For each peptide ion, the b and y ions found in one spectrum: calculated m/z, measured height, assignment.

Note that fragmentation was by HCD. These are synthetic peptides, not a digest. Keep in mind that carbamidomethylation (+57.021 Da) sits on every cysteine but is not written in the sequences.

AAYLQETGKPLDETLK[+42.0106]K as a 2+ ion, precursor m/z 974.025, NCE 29
147.113 [12%] y1, 306.145 [83%] b3, 317.218 [60%] y2, 419.229 [25%] b4,
430.302 [15%] y3, 531.350 [17%] y4, 547.287 [12%] b5, 660.393 [25%] y5,
676.330 [15%] b6, 759.378 [6%] b14++, 764.914 [10%] y13++, 775.420 [9%] y6,
777.378 [11%] b7, 821.457 [20%] y14++, 834.399 [7%] b8, 888.504 [3%] y7,
902.988 [14%] y15++, 962.494 [8%] b9, 985.556 [100%] y8, 1113.651 [8%] y9,
1170.673 [31%] y10, 1271.721 [28%] y11, 1287.658 [8%] b12, 1400.763 [29%] y12,
1416.701 [2%] b13, 1517.748 [2%] b14, 1528.822 [10%] y13, 1630.832 [7%] b15

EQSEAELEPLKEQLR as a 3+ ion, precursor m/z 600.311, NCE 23
258.108 [9%] b2, 337.203 [2%] y5++, 442.272 [19%] y7++, 506.793 [12%] y8++,
545.304 [3%] y4, 563.335 [27%] y9++, 627.856 [45%] y10++, 663.375 [91%] y11++,
727.896 [27%] y12++, 771.412 [100%] y13++, 883.536 [6%] y7

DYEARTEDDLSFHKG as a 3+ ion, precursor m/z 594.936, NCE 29
204.134 [11%] y2, 279.098 [21%] b2, 288.150 [5%] y5++, 341.193 [12%] y3,
344.692 [8%] y6++, 402.206 [3%] y7++, 408.140 [4%] b3, 459.719 [2%] y8++,
488.262 [8%] y4, 548.215 [2%] b9++, 575.294 [26%] y5, 652.815 [4%] y11++,
688.334 [35%] y12++, 752.855 [100%] y13++, 803.405 [5%] y7, 834.387 [3%] y14++,
918.432 [4%] y8, 980.396 [4%] b8, 1095.422 [19%] b9

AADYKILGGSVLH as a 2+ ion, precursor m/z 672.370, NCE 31
143.081 [5%] b2, 156.077 [100%] y1, 258.108 [37%] b3, 269.161 [32%] y2,
368.229 [3%] y3, 421.172 [15%] b4, 455.261 [2%] y4, 462.287 [9%] y9++,
512.283 [6%] y5, 543.819 [15%] y10++, 549.267 [9%] b5, 569.304 [37%] y6,
601.332 [9%] y11++, 636.851 [3%] y12++, 662.351 [29%] b6, 682.388 [43%] y7,
775.435 [15%] b7, 795.472 [35%] y8, 832.456 [3%] b8, 889.478 [1%] b9,
923.567 [13%] y9, 976.510 [4%] b10, 1075.578 [7%] b11, 1086.631 [2%] y10,
1188.662 [10%] b12, 1201.658 [2%] y11

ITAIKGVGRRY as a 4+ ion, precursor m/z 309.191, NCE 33
182.081 [1%] y1, 215.139 [2%] b2, 276.156 [2%] y4++, 316.863 [2%] y8+++,
325.690 [3%] y5++, 338.182 [5%] y2, 340.542 [3%] y9+++, 354.201 [43%] y6++,
418.248 [100%] y7++, 474.791 [67%] y8++, 510.309 [31%] y9++, 551.305 [1%] y4,
650.373 [1%] y5, 707.395 [9%] y6, 835.490 [3%] y7

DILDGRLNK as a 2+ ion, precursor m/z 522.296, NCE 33
147.113 [23%] y1, 229.118 [45%] b2, 261.156 [6%] y2, 294.185 [13%] y5++,
342.202 [3%] b3, 351.698 [3%] y6++, 374.240 [3%] y3, 408.240 [31%] y7++,
464.782 [6%] y8++, 587.362 [53%] y5, 670.352 [8%] b6, 702.389 [82%] y6,
783.436 [3%] b7, 815.473 [100%] y7, 897.479 [7%] b8

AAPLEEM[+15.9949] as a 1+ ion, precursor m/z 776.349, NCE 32
166.053 [41%] y1, 240.134 [18%] b3, 295.096 [12%] y2, 424.138 [9%] y3,
482.261 [7%] b5, 537.222 [7%] y4, 634.275 [100%] y5